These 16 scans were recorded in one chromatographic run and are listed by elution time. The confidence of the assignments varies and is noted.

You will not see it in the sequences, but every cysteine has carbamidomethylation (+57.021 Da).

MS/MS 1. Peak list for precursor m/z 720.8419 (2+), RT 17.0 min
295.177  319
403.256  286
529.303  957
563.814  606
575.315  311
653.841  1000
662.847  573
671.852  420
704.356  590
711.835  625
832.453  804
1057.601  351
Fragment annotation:
- y5, 575.32
- y6, 704.36
- y7, 832.45
- y9, 1057.60
- y9(2+), 529.30
- y10-H3PO4(2+), 563.81
- precursor-H3PO4(2+), 671.85
- precursor-H2O(2+), 711.84
Top candidate: ESS(ph)PKKEETVAR (90%)
Precursor error: +2.4 ppm
Taxon: Homo sapiens
Order not fixed by the main ion series: E1-S3, P4-K5, E8-R12

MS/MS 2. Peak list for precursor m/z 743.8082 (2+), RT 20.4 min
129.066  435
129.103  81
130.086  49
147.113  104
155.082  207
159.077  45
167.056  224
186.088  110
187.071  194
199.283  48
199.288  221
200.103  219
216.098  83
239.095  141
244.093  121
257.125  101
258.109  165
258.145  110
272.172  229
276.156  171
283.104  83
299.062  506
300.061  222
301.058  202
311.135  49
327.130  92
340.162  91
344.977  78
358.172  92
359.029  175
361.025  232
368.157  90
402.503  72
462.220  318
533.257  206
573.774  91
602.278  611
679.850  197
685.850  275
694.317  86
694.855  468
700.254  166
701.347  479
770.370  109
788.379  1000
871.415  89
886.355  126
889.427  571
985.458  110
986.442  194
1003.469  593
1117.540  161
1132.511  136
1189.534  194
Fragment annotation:
- y1, 147.11
- y2, 276.16
- y4, 462.22
- y5, 533.26
- y6, 700.25
- y8, 886.36
- b2, 129.07
- b3, 200.10
- b4, 257.13
- y1-H2O, 129.10
- y1-NH3, 130.09
- y2-H2O, 258.15
- y6-H3PO4, 602.28
- y7-H3PO4, 701.35
- y8-H3PO4, 788.38
- y9-H3PO4, 889.43
- y10-H3PO4, 1003.47
- y11-H3PO4, 1132.51
- y12-H3PO4, 1189.53
- b5-H2O, 368.16
- int(GE-CO), 159.08
- int(GE), 187.07
- int(NT), 216.10
- int(EN), 244.09
- int(AGE), 258.11
Top candidate: GAAGENTSVS(ph)AGEEK (99%)
Precursor error: +2.3 ppm
Taxon: Homo sapiens
Order not fixed by the main ion series: G1-A2, E5-T7, S8-V9, G12-E13

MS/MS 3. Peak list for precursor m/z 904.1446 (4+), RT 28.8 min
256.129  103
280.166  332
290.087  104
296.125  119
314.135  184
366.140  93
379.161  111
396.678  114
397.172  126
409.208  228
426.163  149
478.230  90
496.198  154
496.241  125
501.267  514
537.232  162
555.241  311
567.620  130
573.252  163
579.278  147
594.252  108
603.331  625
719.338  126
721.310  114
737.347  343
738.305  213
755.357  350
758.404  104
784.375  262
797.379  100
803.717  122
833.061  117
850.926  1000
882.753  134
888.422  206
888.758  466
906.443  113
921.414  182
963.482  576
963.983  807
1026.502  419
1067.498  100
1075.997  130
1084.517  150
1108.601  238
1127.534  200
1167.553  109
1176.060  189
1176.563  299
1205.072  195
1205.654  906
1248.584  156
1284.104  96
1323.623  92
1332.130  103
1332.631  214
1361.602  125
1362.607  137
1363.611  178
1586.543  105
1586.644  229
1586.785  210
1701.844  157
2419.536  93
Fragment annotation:
- y4, 501.27
- y6, 758.40
- y10, 1108.60
- y11, 1205.65
- y11(2+), 603.33
- y15(2+), 850.93
- y15(3+), 567.62
- y17(2+), 963.48
- y16-NH3(2+), 906.44
- y19-H3PO4(2+), 1026.50
- y21-H3PO4(2+), 1127.53
- y22-H3PO4(2+), 1176.06
- y26-H3PO4(2+), 1332.13
- b3-H3PO4, 280.17
- b4-H3PO4, 409.21
- b5-H3PO4, 496.24
- b8-H3PO4, 755.36
- b12-H3PO4, 1067.50
- int(SAP), 256.13
- int(PES-H2O), 296.13
- int(PES), 314.14
- int(PCTH), 496.20
- int(PESTSA), 573.25
- int(PQPCTH), 721.31
- y17(2+)+i, 963.98
- y22-H3PO4(2+)+i, 1176.56
- y26-H3PO4(2+)+i, 1332.63
Top candidate: S(ph)LPESTSAPASGPSDGS(ph)PQPCTHPPGPVKEPQEK (60%); SLPESTS(ph)APASGPSDGS(ph)PQPCTHPPGPVKEPQEK (15%); SLPES(ph)TSAPASGPSDGS(ph)PQPCTHPPGPVKEPQEK (10%)
These differ only in where the modification sits.
Taxon: Homo sapiens

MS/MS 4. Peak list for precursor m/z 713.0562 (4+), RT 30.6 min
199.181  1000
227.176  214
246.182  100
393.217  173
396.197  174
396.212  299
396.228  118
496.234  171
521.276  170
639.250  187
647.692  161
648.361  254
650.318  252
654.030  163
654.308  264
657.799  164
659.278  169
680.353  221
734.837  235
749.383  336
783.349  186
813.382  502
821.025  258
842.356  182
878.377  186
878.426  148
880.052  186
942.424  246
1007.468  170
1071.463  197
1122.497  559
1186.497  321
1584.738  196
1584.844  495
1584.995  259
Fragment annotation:
- y2, 246.18
- y3, 393.22
- y4, 521.28
- y5, 650.32
- y6, 813.38
- y7, 942.42
- y8, 1071.46
- y9, 1186.50
- y10(2+), 657.80
- b2, 227.18
- b11(2+), 659.28
- y6-CH4SO, 749.38
- y7-CH4SO, 878.43
- y8-CH4SO, 1007.47
- y9-CH4SO, 1122.50
- b9-H3PO4(2+), 496.23
- a2, 199.18
Top candidate: LLDDRHDS(ph)GLDSMKDEEYEQM(ox)VK (95%)
Precursor error: +0.9 ppm
Taxon: Homo sapiens
Order not fixed by the main ion series: D3-D11, S12-M13, V22-K23

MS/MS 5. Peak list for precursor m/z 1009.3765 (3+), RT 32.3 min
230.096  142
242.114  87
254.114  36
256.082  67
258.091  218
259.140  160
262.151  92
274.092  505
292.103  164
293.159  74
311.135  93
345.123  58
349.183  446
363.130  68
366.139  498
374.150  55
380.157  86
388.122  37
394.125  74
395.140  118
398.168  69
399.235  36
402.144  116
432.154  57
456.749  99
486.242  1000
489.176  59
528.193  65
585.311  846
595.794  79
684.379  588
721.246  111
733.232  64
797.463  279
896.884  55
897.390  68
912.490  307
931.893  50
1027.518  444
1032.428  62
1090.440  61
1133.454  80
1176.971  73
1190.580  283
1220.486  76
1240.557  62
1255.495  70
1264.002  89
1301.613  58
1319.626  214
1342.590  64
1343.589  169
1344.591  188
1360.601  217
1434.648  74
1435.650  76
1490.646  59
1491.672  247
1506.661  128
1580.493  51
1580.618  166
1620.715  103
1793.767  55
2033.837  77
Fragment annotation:
- y2, 262.15
- y3, 349.18
- y4, 486.24
- y5, 585.31
- y5(2+), 293.16
- y6, 684.38
- y7, 797.46
- y7(2+), 399.24
- y8, 912.49
- y8(2+), 456.75
- y9, 1027.52
- y10, 1190.58
- y10(2+), 595.79
- y11, 1319.63
- y12, 1434.65
- y13, 1491.67
- y14, 1620.72
- y16(2+), 896.88
- b3, 242.11
- b4, 402.14
- b5, 489.18
- y11-H2O, 1301.61
- y17-NH3(2+), 931.89
- y19-H3PO4(2+), 1032.43
- y21-H3PO4(2+), 1133.45
- y22-H3PO4(2+), 1176.97
- y23-H3PO4(2+), 1220.49
- y24-H3PO4(2+), 1264.00
- a4, 374.15
- int(PC-CO), 230.10
- int(PC), 258.09
- int(PCS), 345.12
- int(YDD), 394.13
- int(PCSS), 432.15
- y16(2+)+i, 897.39
- y12+i, 1435.65
Top candidate: SGPCSSSSDS(ph)DSGDEGDEYDDIVVHSSR (55%); SGPCSSSSDSDS(ph)GDEGDEYDDIVVHSSR (35%); SGPCSSSS(ph)DSDSGDEGDEYDDIVVHSSR (5%)
These differ only in where the modification sits.
Taxon: Homo sapiens

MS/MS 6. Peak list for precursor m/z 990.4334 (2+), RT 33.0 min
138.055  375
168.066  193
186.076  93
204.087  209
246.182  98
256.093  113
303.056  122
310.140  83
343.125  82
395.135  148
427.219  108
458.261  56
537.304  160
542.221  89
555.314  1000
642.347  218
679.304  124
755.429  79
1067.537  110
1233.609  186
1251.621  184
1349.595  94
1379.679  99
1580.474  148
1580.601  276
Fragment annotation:
- y2, 246.18
- y4, 458.26
- y5, 555.31
- y6, 642.35
- y7, 755.43
- y12, 1349.60
- y5-H2O, 537.30
- y10-H3PO4, 1067.54
- y12-H3PO4, 1251.62
- y14-H3PO4, 1379.68
- b3-H2O, 256.09
- b4-H2O, 343.13
- b7-H2O, 542.22
- int(PPD), 310.14
Top candidate: DSASAAGAPSS(ph)QDLSPPDVK (75%); DSASAAGAPS(ph)SQDLSPPDVK (15%)
These differ only in where the modification sits.
Taxon: Homo sapiens

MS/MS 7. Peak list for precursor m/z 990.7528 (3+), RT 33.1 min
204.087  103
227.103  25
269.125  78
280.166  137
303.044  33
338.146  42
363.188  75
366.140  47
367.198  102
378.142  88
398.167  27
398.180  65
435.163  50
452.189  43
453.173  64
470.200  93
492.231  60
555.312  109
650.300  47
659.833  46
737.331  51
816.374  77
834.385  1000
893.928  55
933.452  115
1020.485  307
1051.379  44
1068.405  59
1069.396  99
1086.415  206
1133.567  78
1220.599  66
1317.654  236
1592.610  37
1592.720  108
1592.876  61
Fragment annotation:
- y3, 363.19
- y4, 492.23
- y6, 650.30
- y7, 737.33
- y8, 834.39
- y9, 933.45
- y10, 1020.49
- y11, 1133.57
- y12, 1220.60
- y13, 1317.65
- y18(2+), 893.93
- b3, 378.14
- y8-H2O, 816.37
- b3-H3PO4, 280.17
- b4-H3PO4, 367.20
- b11-H3PO4, 1086.42
- int(PGN), 269.13
- int(PGNSN), 470.20
Top candidate: S(ph)PISDNSGCDAPGNSNPSLSVPSSAESEK (80%)

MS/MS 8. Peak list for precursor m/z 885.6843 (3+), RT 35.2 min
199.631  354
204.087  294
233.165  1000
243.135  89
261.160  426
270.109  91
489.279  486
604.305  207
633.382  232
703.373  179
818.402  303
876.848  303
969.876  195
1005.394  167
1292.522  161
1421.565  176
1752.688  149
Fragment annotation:
- y4, 489.28
- y5, 604.31
- y6, 703.37
- y7, 818.40
- y11, 1292.52
- y12, 1421.57
- b2, 261.16
- y15-H3PO4, 1752.69
- y15-H3PO4(2+), 876.85
- y17-H3PO4(2+), 969.88
- y18-H3PO4(2+), 1005.39
- a2, 233.17
- int(LE), 243.14
Top candidate: FLESAAADFS(ph)DEDEDDDVDGREK (90%)
Precursor error: +4.9 ppm
Taxon: Homo sapiens
Order not fixed by the main ion series: F1-L2, E3-D11, D13-D16, G20-K23

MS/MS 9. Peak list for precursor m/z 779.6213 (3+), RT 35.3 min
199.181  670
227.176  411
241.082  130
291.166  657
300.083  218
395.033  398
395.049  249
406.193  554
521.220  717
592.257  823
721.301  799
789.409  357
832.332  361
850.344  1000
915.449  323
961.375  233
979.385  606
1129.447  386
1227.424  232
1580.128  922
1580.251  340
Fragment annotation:
- y3, 291.17
- y4, 406.19
- y5, 521.22
- y6, 592.26
- y7, 721.30
- y8, 850.34
- y9, 979.39
- b2, 227.18
- b11, 1227.42
- y8-H2O, 832.33
- y9-H2O, 961.38
- b11-H3PO4, 1129.45
- a2, 199.18
Top candidate: ILEGDNGMDS(ph)DMEEEADDGSK (90%)
Precursor error: +3.2 ppm
Taxon: Homo sapiens
Order not fixed by the main ion series: E3-D11, G19-K21

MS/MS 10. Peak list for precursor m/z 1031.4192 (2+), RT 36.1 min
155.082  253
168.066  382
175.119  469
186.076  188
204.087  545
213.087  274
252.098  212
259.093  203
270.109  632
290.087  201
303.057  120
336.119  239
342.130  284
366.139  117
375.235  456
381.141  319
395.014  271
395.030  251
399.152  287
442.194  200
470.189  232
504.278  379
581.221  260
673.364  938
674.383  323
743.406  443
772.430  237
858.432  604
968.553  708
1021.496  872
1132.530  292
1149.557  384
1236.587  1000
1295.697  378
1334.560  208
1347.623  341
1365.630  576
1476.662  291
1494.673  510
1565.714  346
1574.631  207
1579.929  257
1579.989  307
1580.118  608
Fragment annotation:
- y1, 175.12
- y3, 375.24
- y4, 504.28
- y6, 674.38
- y11, 1334.56
- b2, 155.08
- b3, 270.11
- b4, 399.15
- b5, 470.19
- y7-H3PO4, 743.41
- y8-H3PO4, 858.43
- y9-H3PO4, 1021.50
- y10-H3PO4, 1149.56
- y11-H3PO4, 1236.59
- y12-H3PO4, 1365.63
- y13-H3PO4, 1494.67
- y13-H2O, 1574.63
- y14-H3PO4, 1565.71
- b3-H2O, 252.10
- b4-H2O, 381.14
- b6-H2O, 581.22
- a5, 442.19
- int(PD), 213.09
- int(EE), 259.09
- int(PDE), 342.13
Top candidate: GPDEAEESQYDS(ph)GIESLR (99%)
Precursor error: +1.3 ppm
Taxon: Homo sapiens
Order not fixed by the main ion series: G1-P2, S8-S12, G13-I14, S16-L17

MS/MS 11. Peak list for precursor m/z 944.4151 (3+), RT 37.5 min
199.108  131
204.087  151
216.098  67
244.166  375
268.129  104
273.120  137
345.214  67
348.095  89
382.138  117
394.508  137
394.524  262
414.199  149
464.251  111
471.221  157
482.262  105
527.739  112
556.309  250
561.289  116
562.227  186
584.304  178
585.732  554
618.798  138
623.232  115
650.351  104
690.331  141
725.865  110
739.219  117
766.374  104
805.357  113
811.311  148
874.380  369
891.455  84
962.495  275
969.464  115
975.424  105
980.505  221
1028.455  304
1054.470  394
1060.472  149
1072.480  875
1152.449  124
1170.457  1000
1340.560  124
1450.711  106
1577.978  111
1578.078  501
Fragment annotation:
- y2, 244.17
- y3, 345.21
- y5, 561.29
- y6, 690.33
- y7, 805.36
- y10, 1170.46
- y10(2+), 585.73
- y12, 1340.56
- b3, 382.14
- y8-H3PO4, 874.38
- y9-H3PO4, 975.42
- y10-H3PO4, 1072.48
- y10-H2O, 1152.45
- b5-H3PO4, 482.26
- b5-H2O, 562.23
- b7-H3PO4, 650.35
- b11-H3PO4, 980.51
- b11-H2O, 1060.47
- b16-H3PO4, 1450.71
- int(PT), 199.11
- int(SQ), 216.10
- int(SQG), 273.12
- int(PTSQ), 414.20
- int(PTSQG), 471.22
- int(PTSQGI), 584.30
- int(PTS(ph)DEE), 739.22
Top candidate: TLS(ph)PTPASATAPTSQGIPTS(ph)DEESTPK (70%); T(ph)LSPTPASATAPTSQGIPTS(ph)DEESTPK (20%)
These differ only in where the modification sits.
Taxon: Homo sapiens

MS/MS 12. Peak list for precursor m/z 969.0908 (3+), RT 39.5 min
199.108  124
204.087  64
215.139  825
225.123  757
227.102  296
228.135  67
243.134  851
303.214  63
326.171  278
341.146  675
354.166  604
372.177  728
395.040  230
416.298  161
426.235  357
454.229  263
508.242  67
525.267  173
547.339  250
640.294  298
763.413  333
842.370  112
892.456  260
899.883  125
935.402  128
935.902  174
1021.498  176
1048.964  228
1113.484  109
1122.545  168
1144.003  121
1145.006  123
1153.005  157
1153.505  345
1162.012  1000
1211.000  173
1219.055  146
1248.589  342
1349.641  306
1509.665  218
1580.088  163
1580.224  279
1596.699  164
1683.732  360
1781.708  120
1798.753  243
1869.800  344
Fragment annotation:
- y2, 303.21
- y3, 416.30
- y4, 547.34
- y6, 763.41
- y7, 892.46
- y8, 1021.50
- y9, 1122.55
- y15, 1781.71
- y21(2+), 1211.00
- b2, 243.13
- b3, 372.18
- y11-H3PO4, 1248.59
- y12-H3PO4, 1349.64
- y13-H3PO4, 1509.67
- y14-H3PO4, 1596.70
- y15-H3PO4, 1683.73
- y15-H3PO4(2+), 842.37
- y16-H3PO4, 1798.75
- y16-H3PO4(2+), 899.88
- y17-H3PO4, 1869.80
- y17-H3PO4(2+), 935.40
- y19-H3PO4(2+), 1048.96
- y20-H3PO4(2+), 1113.48
- y21-H3PO4(2+), 1162.01
- b2-H2O, 225.12
- b3-H2O, 354.17
- a2, 215.14
- int(PE-CO), 199.11
- int(PE), 227.10
- int(NI), 228.14
- int(PEN), 341.15
- int(LPEN), 454.23
- int(PENIA), 525.27
- int(PENIAD), 640.29
- y17-H3PO4(2+)+i, 935.90
Top candidate: ELELPENIADSSCTGS(ph)TEESEMLKR (90%); ELELPENIADSSCT(ph)GSTEESEMLKR (5%)
These differ only in where the modification sits.
Precursor error: +3.4 ppm
Taxon: Homo sapiens
Order not fixed by the main ion series: E1-L2, P5-D10, S11-S16, S20-E21, K24-R25

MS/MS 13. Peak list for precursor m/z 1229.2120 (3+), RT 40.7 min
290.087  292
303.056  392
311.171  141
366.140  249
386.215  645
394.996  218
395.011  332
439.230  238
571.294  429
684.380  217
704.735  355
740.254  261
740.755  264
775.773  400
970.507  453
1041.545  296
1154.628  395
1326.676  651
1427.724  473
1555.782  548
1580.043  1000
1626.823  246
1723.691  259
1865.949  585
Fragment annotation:
- y3, 386.22
- y6, 571.29
- y7, 684.38
- y10, 970.51
- y11, 1041.55
- y12, 1154.63
- y14, 1326.68
- y15, 1427.72
- y17, 1555.78
- y18, 1626.82
- y21, 1865.95
- int(APAA), 311.17
- int(PAAAGA), 439.23
Top candidate: M(ox)GPPS(ph)PGDDEEEAAAAAGAPAAAGATGDLASAQLGGAPNR (90%)
Precursor error: +3.9 ppm
Taxon: Homo sapiens
Order not fixed by the main ion series: M1-A19, P20-A22, G24-A25, G27-D28, S31-Q33, G35-A37, P38-R40

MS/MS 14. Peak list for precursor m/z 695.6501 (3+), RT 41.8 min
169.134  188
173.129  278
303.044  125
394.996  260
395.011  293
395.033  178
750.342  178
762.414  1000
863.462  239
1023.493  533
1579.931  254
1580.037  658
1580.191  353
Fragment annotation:
- y6, 762.41
- y7, 863.46
- y8, 1023.49
- a2, 173.13
Top candidate: TVDSQGPT(ph)PVCTPTFLER (30%); TVDS(ph)QGPTPVCTPTFLER (15%); T(ph)VDSQGPTPVCTPTFLER (10%)
These differ only in where the modification sits.

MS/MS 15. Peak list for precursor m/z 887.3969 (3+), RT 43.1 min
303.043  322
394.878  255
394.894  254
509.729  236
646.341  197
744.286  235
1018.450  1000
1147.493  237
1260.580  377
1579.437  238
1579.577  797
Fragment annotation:
- y5, 646.34
- y8, 1018.45
- y8(2+), 509.73
- y9, 1147.49
- y10, 1260.58
- int(PCDEIE), 744.29
Top candidate: NTSVGS(ph)TSTGVESILEPCDEIEQK (10%); NTSVGSTS(ph)TGVESILEPCDEIEQK (10%); NTS(ph)VGSTSTGVESILEPCDEIEQK (10%); NTSVGSTSTGVES(ph)ILEPCDEIEQK (5%)
These differ only in where the modification sits.

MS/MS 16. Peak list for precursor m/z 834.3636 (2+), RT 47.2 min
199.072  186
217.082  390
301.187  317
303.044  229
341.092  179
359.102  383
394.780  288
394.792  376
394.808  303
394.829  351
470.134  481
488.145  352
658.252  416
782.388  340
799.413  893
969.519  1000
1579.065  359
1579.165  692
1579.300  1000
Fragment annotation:
- y3, 301.19
- b3, 359.10
- b4, 488.15
- b6, 658.25
- y8-H3PO4, 799.41
- y10-H3PO4, 969.52
- b3-H2O, 341.09
- b4-H2O, 470.13
- int(SE-H2O), 199.07
- int(SE), 217.08
Top candidate: (pyro)-QCSELGICAVS(ph)VGPK (90%)
Precursor error: +1.8 ppm
Taxon: Homo sapiens
Order not fixed by the main ion series: Q1-S3, L5-G6, I7-V12, G13-K15

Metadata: Organism of origin: Homo sapiens. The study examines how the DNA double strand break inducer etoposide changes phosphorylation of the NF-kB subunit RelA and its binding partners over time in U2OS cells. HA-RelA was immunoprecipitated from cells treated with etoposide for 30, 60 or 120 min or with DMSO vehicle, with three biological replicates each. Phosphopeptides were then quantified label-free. Conditions of this sample: strain: U2OS; material: cells; genotype: stable HA-RelA expression; treatment: etoposide; dose: 50 µM; time: 120 min; medium: DMEM with 10% FBS; extract: anti-HA RelA immunoprecipitation, TiO2 phosphopeptide enrichment. The proteins had been digested by trypsin. Instrument = Q Exactive HF; fragmentation = HCD.